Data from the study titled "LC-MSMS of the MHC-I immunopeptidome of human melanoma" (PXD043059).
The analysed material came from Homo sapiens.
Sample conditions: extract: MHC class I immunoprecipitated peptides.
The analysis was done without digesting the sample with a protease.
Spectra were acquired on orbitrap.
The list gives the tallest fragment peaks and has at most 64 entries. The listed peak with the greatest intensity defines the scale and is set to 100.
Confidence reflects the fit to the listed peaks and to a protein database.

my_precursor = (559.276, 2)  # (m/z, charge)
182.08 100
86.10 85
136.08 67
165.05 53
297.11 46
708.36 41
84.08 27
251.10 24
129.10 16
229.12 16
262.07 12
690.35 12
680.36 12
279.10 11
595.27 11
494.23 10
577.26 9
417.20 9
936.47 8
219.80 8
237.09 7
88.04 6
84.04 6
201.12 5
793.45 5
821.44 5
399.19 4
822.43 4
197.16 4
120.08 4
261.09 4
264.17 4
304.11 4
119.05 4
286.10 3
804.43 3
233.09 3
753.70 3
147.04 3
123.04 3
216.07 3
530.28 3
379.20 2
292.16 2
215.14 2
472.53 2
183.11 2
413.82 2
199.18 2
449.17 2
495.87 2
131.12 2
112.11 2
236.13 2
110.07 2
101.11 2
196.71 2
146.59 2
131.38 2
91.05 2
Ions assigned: 84.08: immonium K-NH3, 86.10: immonium L/I, 88.04: immonium D, 101.11: a1, 136.08: immonium Y, 182.08: y1, 201.12: LD-CO internal, 215.14: TL internal, 229.12: LD internal, 233.09: YS-H2O internal, 251.10: YS internal, 264.17: a2, 279.10: y2-H2O, 286.10: SDT-H2O internal, 292.16: b2, 297.11: y2, 304.11: SDT internal, 379.20: b3, 417.20: SDTL internal, 494.23: b4, 577.26: b5-H2O, 595.27: b5, 680.36: a6, 690.35: b6-H2O, 708.36: b6, 793.45: a7, 804.43: b7-NH3, 821.44: b7, 936.47: b8
Sequence: KYSDTLLDY (high, 99%)
Formula: C51H76N10O18; Explained intensity: 76%; From protein: Amyloid protein-binding protein 2 (APPBP2, Q92624); Position in protein: 286-294; Taxon: Homo sapiens; Residues whose order the peaks leave open: K1-Y2